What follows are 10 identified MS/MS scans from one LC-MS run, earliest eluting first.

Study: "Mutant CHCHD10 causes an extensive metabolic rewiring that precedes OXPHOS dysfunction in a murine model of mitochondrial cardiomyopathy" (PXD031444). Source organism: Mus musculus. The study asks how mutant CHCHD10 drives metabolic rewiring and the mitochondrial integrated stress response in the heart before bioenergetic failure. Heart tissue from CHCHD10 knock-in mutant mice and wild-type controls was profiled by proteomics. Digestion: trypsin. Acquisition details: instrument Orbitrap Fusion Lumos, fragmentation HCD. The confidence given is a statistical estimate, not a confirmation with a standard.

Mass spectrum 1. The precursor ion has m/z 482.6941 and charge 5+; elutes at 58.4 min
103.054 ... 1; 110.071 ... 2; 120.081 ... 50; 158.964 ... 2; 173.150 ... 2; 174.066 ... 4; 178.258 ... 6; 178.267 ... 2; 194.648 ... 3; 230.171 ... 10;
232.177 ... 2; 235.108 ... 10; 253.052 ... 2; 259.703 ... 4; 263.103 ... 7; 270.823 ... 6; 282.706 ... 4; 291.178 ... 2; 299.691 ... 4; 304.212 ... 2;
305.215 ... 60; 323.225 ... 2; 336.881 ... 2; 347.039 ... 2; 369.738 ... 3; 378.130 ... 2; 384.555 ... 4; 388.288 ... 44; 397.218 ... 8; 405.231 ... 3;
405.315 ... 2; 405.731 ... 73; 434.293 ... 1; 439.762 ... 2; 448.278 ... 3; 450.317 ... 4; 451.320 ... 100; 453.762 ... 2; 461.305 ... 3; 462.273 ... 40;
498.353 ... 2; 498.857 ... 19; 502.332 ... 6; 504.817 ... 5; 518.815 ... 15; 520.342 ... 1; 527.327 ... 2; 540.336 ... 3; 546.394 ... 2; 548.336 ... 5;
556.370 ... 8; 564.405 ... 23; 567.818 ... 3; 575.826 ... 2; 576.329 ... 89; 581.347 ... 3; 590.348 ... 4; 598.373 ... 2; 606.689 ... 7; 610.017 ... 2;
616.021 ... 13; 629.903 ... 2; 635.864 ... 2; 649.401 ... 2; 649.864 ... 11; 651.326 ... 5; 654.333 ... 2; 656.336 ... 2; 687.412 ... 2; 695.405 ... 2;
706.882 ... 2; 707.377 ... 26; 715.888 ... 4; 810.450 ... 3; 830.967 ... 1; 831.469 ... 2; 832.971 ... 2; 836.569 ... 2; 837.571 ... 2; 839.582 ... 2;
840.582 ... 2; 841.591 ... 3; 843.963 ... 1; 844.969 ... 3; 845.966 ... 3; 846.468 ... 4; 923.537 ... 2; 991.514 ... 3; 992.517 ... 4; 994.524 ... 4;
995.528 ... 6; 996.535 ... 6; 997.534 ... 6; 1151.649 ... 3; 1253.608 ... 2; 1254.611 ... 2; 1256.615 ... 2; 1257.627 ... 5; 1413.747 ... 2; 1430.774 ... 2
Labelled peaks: [(110.07, "immonium H"), (120.08, "immonium F"), (235.11, "int(DF-CO)"), (263.10, "int(DF)"), (270.82, "b4 3+"), (282.71, "y2 2+"), (291.18, "b2-NH3 2+"), (299.69, "b2 2+"), (305.22, "cleaved tag"), (378.13, "int(DFD)"), (384.56, "b7 3+"), (397.22, "b4-NH3 2+"), (405.73, "b4 2+"), (434.29, "y1-NH3"), (451.32, "y1"), (453.76, "b5-NH3 2+"), (462.27, "b5 2+"), (498.86, "y3 2+"), (518.82, "b6 2+"), (520.34, "int(DK(tmtpro)-CO)"), (546.39, "y2-H2O"), (548.34, "int(DK(tmtpro))"), (556.37, "y4 2+"), (564.41, "y2"), (567.82, "b7-NH3 2+"), (576.33, "b7 2+"), (581.35, "b2-NH3"), (598.37, "b2"), (616.02, "b10 3+"), (629.90, "y5 2+"), (649.86, "b8 2+"), (687.41, "y6 2+"), (695.41, "int(FDK(tmtpro))"), (707.38, "b9 2+"), (810.45, "b4"), (923.54, "b5"), (1151.65, "b7"), (1413.75, "b9")]
Candidates, best first: {"(tmtpro)-HRPDLIDFDK(tmtpro)LK(tmtpro)": "99%"}
PTMs: a TMTpro tag on the N-terminus, a TMTpro tag on K10 and a TMTpro tag on K12 | Bond coverage: 9 of 11

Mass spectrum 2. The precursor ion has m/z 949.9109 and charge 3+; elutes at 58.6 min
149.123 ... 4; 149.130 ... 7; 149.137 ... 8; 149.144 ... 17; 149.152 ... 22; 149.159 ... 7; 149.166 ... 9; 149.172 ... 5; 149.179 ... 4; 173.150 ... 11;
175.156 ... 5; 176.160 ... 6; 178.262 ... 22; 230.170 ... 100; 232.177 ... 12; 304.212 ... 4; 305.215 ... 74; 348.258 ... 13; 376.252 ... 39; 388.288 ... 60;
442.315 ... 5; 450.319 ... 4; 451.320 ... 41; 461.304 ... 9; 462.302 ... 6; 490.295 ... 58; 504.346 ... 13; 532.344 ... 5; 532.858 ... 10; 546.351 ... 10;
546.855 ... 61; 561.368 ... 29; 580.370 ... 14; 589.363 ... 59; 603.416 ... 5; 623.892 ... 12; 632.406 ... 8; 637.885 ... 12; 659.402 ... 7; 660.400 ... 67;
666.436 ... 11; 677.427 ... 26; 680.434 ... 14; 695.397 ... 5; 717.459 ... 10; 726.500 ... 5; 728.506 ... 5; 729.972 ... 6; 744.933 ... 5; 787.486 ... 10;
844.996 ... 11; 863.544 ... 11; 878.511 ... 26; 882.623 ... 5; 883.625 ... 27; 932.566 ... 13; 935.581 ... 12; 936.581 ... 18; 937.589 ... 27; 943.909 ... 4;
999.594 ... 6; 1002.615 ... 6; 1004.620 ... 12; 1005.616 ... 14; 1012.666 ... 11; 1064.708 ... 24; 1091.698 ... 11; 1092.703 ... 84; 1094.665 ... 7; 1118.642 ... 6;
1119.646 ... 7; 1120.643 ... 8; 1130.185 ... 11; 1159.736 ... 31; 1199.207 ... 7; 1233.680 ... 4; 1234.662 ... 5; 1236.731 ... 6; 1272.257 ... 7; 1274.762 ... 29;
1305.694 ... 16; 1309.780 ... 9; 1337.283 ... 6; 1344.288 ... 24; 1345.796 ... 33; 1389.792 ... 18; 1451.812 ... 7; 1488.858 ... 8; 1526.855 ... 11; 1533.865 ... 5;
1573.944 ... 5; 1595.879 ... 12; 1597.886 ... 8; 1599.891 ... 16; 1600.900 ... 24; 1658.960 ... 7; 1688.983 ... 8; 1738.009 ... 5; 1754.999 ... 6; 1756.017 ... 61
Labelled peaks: [(305.22, "cleaved tag"), (348.26, "a1"), (376.25, "b1"), (442.32, "y2 2+"), (451.32, "y1"), (462.30, "a2"), (490.30, "b2"), (504.35, "int(AK(tmtpro))"), (546.86, "b5 2+"), (561.37, "a3"), (580.37, "y4 2+"), (589.36, "b3"), (603.42, "int(VAK(tmtpro))"), (623.89, "b7 2+"), (632.41, "a4"), (637.89, "y5 2+"), (660.40, "b4"), (680.43, "b8 2+"), (695.40, "y6 2+"), (717.46, "int(NVAK(tmtpro))"), (729.97, "b9 2+"), (744.93, "y7 2+"), (787.49, "b10 2+"), (845.00, "b11 2+"), (878.51, "y10 2+"), (883.63, "y2"), (943.91, "prec-H2O 3+"), (1012.67, "y3"), (1064.71, "a5"), (1092.70, "b5"), (1094.67, "y11 2+"), (1130.19, "y12 2+"), (1159.74, "y4"), (1199.21, "b14 2+"), (1236.73, "y14 2+"), (1274.76, "y5"), (1389.79, "y6"), (1488.86, "y7"), (1573.94, "b10"), (1658.96, "y9"), (1688.98, "b11"), (1738.01, "y10-H2O"), (1756.02, "y10")]
Candidates, best first: {"(tmtpro)-ANVAK(tmtpro)PGLVDDFEK(tmtpro)K(tmtpro)": "99%"}
PTMs: a TMTpro tag on the N-terminus, a TMTpro tag on K5, a TMTpro tag on K14 and a TMTpro tag on K15 | Bond coverage: 14 of 14 | Source protein: ATP synthase peripheral stalk subunit d, mitochondrial (Atp5pd, Q9DCX2) | Residues: 59-73

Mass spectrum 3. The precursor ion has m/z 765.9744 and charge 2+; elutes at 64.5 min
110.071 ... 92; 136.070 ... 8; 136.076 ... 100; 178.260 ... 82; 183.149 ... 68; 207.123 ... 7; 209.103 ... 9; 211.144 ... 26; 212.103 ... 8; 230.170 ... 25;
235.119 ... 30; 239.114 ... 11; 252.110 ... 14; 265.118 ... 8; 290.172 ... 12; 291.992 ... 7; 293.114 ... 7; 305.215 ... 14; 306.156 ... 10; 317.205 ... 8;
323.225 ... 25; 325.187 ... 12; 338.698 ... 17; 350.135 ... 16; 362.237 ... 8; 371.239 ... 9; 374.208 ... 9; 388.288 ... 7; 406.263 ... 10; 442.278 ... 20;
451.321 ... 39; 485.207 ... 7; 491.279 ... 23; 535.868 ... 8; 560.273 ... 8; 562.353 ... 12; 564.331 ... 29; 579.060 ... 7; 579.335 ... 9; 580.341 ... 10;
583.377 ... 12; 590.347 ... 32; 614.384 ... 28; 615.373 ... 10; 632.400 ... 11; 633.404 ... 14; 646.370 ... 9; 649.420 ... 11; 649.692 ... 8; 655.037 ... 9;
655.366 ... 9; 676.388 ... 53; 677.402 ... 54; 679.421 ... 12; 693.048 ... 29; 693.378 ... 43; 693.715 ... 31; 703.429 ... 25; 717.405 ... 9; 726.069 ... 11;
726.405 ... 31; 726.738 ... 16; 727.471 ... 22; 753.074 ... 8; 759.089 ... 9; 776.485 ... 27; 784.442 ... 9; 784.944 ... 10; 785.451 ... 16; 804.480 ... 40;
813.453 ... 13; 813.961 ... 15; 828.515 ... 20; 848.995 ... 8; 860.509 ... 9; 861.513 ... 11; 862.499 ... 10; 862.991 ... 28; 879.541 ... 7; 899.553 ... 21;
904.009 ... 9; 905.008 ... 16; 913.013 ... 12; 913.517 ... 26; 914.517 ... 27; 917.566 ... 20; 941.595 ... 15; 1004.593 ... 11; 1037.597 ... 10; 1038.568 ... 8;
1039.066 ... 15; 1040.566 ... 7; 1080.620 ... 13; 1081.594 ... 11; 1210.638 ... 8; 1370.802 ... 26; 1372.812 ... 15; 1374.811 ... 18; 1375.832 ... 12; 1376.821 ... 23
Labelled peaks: [(136.08, "immonium Y"), (305.22, "cleaved tag"), (362.24, "b1"), (451.32, "y1"), (491.28, "b2"), (562.35, "a3"), (590.35, "b3"), (614.38, "y2"), (703.43, "b4"), (727.47, "y3"), (776.49, "a5"), (804.48, "b5"), (828.52, "y4"), (899.55, "b6-H2O"), (917.57, "b6"), (941.60, "y5"), (1080.62, "b7")]
Candidates, best first: {"(tmtpro)-GEVLTLYK(tmtpro)": "99%"}
PTMs: a TMTpro tag on the N-terminus and a TMTpro tag on K8 | Bond coverage: 7 of 7 | Source protein: Electron transfer flavoprotein regulatory factor 1 (Etfrf1, Q91V16) | Residues: 7-14

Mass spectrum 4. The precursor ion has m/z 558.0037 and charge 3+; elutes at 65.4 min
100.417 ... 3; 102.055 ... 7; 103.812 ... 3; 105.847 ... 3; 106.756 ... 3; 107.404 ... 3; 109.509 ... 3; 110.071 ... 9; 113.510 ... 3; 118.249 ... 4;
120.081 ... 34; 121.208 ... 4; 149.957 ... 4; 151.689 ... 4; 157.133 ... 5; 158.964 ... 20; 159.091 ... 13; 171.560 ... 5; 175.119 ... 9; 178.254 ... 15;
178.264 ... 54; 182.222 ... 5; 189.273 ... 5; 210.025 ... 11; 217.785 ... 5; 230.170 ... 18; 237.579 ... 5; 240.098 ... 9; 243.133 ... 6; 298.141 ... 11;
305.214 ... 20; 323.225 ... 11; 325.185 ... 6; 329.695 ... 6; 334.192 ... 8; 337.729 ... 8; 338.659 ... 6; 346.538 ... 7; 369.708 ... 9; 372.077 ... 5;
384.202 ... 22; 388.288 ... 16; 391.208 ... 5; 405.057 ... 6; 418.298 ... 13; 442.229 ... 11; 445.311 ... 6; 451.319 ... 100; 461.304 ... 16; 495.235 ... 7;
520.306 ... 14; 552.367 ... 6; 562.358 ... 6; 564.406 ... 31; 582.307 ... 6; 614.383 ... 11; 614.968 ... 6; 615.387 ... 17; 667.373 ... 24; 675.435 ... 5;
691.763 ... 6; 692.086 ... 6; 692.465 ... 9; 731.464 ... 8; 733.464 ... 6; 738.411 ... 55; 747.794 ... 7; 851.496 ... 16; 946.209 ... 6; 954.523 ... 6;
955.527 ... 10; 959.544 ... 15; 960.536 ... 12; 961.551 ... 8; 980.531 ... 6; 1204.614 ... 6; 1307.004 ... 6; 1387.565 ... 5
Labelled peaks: [(102.06, "immonium E"), (120.08, "immonium F"), (305.21, "cleaved tag"), (442.23, "int(ALEQ)"), (451.32, "y1"), (520.31, "b2"), (564.41, "y2"), (667.37, "b3"), (675.44, "y3-NH3"), (692.47, "y3"), (738.41, "b4"), (851.50, "b5"), (980.53, "b6")]
Candidates, best first: {"(tmtpro)-QSFALEQLK(tmtpro)": "99%"}
PTMs: a TMTpro tag on the N-terminus and a TMTpro tag on K9 | Bond coverage: 7 of 8 | Source protein: Rho guanine nucleotide exchange factor 1 (Arhgef1, Q61210) | Residues: 518-526

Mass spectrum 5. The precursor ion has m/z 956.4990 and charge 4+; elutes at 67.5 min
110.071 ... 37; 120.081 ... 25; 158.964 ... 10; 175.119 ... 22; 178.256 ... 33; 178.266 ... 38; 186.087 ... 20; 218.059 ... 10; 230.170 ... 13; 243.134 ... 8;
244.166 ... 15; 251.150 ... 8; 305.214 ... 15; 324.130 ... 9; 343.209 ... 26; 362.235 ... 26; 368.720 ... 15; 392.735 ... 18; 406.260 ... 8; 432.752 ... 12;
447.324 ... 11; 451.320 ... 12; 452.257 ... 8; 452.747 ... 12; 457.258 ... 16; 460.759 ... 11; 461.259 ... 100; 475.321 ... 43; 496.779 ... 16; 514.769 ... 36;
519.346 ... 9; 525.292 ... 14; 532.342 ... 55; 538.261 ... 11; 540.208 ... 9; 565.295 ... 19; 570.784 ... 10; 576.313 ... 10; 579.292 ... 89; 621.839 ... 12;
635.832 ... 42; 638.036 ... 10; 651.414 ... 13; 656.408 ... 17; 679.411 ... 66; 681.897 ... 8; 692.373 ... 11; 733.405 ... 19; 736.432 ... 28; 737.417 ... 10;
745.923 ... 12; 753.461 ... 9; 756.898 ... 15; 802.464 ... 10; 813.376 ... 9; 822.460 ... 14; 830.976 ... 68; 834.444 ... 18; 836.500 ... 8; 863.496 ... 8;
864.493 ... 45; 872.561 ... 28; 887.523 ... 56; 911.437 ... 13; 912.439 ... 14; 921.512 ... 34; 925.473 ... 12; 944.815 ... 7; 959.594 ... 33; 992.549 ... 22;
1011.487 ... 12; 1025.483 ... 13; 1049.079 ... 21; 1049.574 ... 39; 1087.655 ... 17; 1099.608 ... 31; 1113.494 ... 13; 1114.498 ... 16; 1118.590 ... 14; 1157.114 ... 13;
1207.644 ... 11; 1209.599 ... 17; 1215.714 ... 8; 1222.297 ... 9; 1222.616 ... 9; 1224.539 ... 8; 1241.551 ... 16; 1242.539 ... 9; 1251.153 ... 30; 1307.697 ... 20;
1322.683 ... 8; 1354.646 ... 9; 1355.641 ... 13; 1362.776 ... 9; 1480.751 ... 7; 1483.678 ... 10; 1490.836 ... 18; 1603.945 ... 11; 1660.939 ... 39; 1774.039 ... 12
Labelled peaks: [(110.07, "immonium H"), (120.08, "immonium F"), (175.12, "y1"), (186.09, "int(GQ)"), (218.06, "int(GC(cam))"), (251.15, "int(HL)"), (305.21, "cleaved tag"), (324.13, "int(GEH)"), (343.21, "y3"), (362.24, "b1"), (447.32, "a2"), (475.32, "b2"), (532.34, "b3"), (651.41, "a4"), (679.41, "b4"), (681.90, "y9 2+"), (733.41, "y17 3+"), (736.43, "b5"), (737.42, "y10-NH3 2+"), (745.92, "y10 2+"), (802.46, "y11 2+"), (822.46, "y12-NH3 2+"), (830.98, "y12 2+"), (834.44, "y20 3+"), (836.50, "a6"), (864.49, "b6"), (872.56, "y5"), (887.52, "y13 2+"), (921.51, "b7"), (925.47, "y22 3+"), (959.59, "y6"), (992.55, "b8"), (1025.48, "b18 2+"), (1049.08, "y16 2+"), (1049.57, "b9"), (1087.66, "y7"), (1099.61, "y17 2+"), (1157.11, "y18 2+"), (1207.64, "y19 2+"), (1209.60, "b10"), (1215.71, "y8"), (1251.15, "y20 2+"), (1307.70, "y21 2+"), (1322.68, "b11"), (1362.78, "y9"), (1490.84, "y10"), (1603.95, "y11"), (1660.94, "y12"), (1774.04, "y13")]
Candidates, best first: {"(tmtpro)-GIGFGQGAGC(cam)LSTDTGEHLGLQFQQSPK(tmtpro)PAR": "99%"}
PTMs: a TMTpro tag on the N-terminus, carbamidomethylation on C10 and a TMTpro tag on K28 | Bond coverage: 26 of 30 | Source protein: Cysteine and glycine-rich protein 3 (Csrp3, P50462) | Residues: 70-100

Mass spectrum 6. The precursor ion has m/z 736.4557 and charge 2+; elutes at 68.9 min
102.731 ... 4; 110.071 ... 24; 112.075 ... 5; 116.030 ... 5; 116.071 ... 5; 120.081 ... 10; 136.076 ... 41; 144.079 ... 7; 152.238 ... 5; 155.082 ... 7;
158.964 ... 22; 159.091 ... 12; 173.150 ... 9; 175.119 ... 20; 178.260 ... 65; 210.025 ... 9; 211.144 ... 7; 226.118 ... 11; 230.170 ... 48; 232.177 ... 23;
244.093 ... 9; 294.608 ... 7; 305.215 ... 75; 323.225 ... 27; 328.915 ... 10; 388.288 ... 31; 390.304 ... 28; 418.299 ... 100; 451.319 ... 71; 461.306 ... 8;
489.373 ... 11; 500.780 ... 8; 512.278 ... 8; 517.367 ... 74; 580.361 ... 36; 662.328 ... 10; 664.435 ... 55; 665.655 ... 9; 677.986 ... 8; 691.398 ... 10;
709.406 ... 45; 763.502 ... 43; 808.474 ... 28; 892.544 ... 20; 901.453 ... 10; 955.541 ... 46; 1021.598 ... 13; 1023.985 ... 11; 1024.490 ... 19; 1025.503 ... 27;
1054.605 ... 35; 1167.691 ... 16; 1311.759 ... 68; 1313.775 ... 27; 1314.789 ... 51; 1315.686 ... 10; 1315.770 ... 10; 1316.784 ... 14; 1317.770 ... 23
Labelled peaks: [(120.08, "immonium F"), (305.22, "cleaved tag"), (390.30, "a1"), (418.30, "b1"), (451.32, "y1"), (489.37, "a2"), (517.37, "b2"), (580.36, "y2"), (664.44, "b3"), (691.40, "y3-H2O"), (709.41, "y3"), (763.50, "b4"), (808.47, "y4"), (892.54, "b5"), (955.54, "y5"), (1054.61, "y6")]
Candidates, best first: {"(tmtpro)-LVFVEEK(tmtpro)": "99%"}
PTMs: a TMTpro tag on the N-terminus and a TMTpro tag on K7 | Bond coverage: 6 of 6 | Source protein: Sentrin-specific protease 8 (Senp8, Q9D2Z4) | Residues: 147-153

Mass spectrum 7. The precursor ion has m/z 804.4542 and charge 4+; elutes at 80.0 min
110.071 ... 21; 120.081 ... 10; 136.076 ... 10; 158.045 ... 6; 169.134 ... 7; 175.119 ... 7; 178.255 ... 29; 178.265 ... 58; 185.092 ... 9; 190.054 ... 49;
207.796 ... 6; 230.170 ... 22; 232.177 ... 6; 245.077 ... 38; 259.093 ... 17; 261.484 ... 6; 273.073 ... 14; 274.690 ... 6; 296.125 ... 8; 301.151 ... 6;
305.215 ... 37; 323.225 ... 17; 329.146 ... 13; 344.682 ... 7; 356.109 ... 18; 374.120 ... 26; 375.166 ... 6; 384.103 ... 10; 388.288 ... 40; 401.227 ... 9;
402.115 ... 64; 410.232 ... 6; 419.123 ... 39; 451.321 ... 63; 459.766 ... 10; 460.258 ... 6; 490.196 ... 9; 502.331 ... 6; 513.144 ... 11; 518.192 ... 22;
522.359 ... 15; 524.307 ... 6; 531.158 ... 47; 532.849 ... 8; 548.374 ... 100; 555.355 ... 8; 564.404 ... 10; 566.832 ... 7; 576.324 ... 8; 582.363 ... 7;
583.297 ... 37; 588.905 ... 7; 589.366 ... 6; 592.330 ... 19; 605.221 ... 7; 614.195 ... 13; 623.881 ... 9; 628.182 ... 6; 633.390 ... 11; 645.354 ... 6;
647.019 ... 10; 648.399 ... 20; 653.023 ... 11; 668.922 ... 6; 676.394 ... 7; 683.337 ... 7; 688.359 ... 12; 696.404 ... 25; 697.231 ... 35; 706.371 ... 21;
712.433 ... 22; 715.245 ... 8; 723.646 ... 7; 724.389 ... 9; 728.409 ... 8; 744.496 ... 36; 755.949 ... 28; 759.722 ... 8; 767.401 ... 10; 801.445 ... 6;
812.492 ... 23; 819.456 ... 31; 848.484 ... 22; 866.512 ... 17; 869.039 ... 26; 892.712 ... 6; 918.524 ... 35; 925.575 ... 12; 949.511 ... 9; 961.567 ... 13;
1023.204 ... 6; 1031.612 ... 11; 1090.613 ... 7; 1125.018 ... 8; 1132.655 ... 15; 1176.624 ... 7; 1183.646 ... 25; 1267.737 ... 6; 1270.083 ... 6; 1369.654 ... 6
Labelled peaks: [(190.05, "b1"), (274.69, "y2 2+"), (305.22, "cleaved tag"), (329.15, "int(NDV)"), (419.12, "b3"), (451.32, "y1"), (490.20, "a4"), (518.19, "b4"), (548.37, "y2"), (583.30, "b7 2+"), (588.91, "y5 2+"), (605.22, "b5"), (633.39, "int(K(tmtpro)AE)"), (648.40, "int(SQK(tmtpro))"), (668.92, "y6 2+"), (683.34, "b9 2+"), (712.43, "y7 2+"), (744.50, "y4"), (755.95, "y8 2+"), (767.40, "int(SSC(cam)K(tmtpro))"), (812.49, "y9 2+"), (869.04, "y10 2+"), (925.58, "y11 2+")]
Candidates, best first: {"(ac)-M(ox)NDVSQK(tmtpro)AEILLSSC(cam)K(tmtpro)PVPK(tmtpro)": "99%"}
PTMs: acetylation on the N-terminus, oxidation on M1, a TMTpro tag on K7, carbamidomethylation on C15, a TMTpro tag on K16 and a TMTpro tag on K20 | Bond coverage: 15 of 19 | Source protein: Nexilin (Nexn, A0A0G2JEX1) | Residues: 1-20

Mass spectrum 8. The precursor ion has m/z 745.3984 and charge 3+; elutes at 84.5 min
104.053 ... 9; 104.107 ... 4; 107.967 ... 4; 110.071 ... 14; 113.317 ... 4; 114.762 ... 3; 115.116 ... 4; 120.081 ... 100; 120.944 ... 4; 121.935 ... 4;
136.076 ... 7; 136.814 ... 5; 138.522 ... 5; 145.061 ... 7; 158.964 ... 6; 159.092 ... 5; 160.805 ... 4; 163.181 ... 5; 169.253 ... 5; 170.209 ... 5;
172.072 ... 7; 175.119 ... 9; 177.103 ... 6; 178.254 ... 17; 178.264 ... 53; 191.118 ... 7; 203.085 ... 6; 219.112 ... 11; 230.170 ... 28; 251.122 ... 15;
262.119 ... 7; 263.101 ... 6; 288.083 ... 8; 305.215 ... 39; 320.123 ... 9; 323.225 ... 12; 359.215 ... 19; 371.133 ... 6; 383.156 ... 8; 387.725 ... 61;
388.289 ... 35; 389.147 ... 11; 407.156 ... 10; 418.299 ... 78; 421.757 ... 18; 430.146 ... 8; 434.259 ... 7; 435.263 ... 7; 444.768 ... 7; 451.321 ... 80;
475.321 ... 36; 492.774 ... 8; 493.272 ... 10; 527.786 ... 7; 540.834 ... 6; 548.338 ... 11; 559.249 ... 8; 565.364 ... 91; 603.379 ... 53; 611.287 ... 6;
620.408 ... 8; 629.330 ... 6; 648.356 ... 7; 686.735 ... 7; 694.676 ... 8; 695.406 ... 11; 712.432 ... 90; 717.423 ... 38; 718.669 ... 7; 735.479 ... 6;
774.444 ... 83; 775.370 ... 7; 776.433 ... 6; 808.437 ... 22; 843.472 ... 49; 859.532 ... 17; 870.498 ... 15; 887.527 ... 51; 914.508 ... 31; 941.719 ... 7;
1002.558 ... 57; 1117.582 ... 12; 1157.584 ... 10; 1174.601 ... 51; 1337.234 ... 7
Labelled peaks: [(104.05, "immonium M"), (120.08, "immonium F"), (172.07, "int(NG)"), (191.12, "int(FA-CO)"), (203.09, "int(AM)"), (219.11, "int(FA)"), (262.12, "int(FN)"), (305.22, "cleaved tag"), (418.30, "b1"), (451.32, "y1"), (475.32, "b2"), (548.34, "y2-NH3"), (565.36, "y2"), (603.38, "b3"), (695.41, "y3-NH3"), (712.43, "y3"), (717.42, "b4"), (774.44, "b5"), (843.47, "y4"), (859.53, "a6"), (870.50, "b6-NH3"), (887.53, "b6"), (914.51, "y5"), (1002.56, "b7")]
Candidates, best first: {"(tmtpro)-LGQNGLDNGFAMFNK(tmtpro)": "90%"}
PTMs: a TMTpro tag on the N-terminus and a TMTpro tag on K15 | Bond coverage: 12 of 14 | Source protein: Peroxisomal acyl-coenzyme A oxidase 3 (Acox3, Q9EPL9) | Residues: 251-265

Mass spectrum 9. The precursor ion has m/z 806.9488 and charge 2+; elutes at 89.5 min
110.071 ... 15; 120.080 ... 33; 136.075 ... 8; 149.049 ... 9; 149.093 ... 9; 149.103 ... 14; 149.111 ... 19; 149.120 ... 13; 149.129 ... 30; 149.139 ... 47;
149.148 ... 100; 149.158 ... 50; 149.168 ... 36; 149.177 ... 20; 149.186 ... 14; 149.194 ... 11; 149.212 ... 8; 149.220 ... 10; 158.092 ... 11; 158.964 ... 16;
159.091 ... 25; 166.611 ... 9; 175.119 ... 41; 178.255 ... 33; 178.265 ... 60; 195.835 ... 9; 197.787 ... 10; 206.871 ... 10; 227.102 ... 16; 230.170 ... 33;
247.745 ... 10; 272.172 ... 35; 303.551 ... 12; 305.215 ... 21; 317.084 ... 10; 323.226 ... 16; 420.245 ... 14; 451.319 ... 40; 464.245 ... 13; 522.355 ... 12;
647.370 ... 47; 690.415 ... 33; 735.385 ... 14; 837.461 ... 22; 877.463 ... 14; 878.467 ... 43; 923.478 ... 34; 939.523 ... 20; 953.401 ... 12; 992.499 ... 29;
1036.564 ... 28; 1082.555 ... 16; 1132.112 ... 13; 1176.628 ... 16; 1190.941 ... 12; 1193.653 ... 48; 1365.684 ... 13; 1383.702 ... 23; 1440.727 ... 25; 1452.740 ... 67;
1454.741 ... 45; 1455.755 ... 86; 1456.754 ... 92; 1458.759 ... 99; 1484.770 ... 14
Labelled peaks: [(120.08, "immonium F"), (158.09, "y1-NH3"), (175.12, "y1"), (305.22, "cleaved tag"), (420.25, "b1"), (464.25, "y4"), (647.37, "b3"), (690.42, "y6"), (923.48, "b5"), (1036.56, "b6"), (1176.63, "y10-NH3"), (1193.65, "y10")]
Candidates, best first: {"(tmtpro)-DNLFEIITTSR": "99%"}
PTMs: a TMTpro tag on the N-terminus | Bond coverage: 6 of 10 | Source protein: Pleckstrin homology domain-containing family A member 2 (Plekha2, Q9ERS5) | Residues: 264-274

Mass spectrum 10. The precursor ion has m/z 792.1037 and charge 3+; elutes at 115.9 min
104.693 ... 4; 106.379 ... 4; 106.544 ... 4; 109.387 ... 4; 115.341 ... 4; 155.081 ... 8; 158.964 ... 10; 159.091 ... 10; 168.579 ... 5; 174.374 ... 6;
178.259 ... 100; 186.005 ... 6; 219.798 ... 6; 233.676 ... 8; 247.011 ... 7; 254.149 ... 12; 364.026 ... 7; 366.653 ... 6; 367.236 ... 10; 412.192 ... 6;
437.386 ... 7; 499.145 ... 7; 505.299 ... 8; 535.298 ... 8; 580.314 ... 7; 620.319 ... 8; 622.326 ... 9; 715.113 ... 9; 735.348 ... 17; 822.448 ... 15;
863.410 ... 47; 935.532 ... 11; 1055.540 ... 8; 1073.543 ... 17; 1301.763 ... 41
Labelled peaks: [(155.08, "int(PG)"), (254.15, "int(PGV)"), (367.24, "int(LPGV)"), (505.30, "b2"), (535.30, "y5"), (620.32, "b3"), (622.33, "y6"), (735.35, "b4"), (822.45, "y8"), (863.41, "b5"), (935.53, "y9"), (1055.54, "b7-H2O"), (1073.54, "b7"), (1301.76, "y13")]
Candidates, best first: {"(tmtpro)-AEDDQPLPGVLLSLSGGVFR": "90%"}
PTMs: a TMTpro tag on the N-terminus | Bond coverage: 9 of 19 | Source protein: BOS complex subunit NOMO1 (Nomo1, Q6GQT9) | Residues: 876-895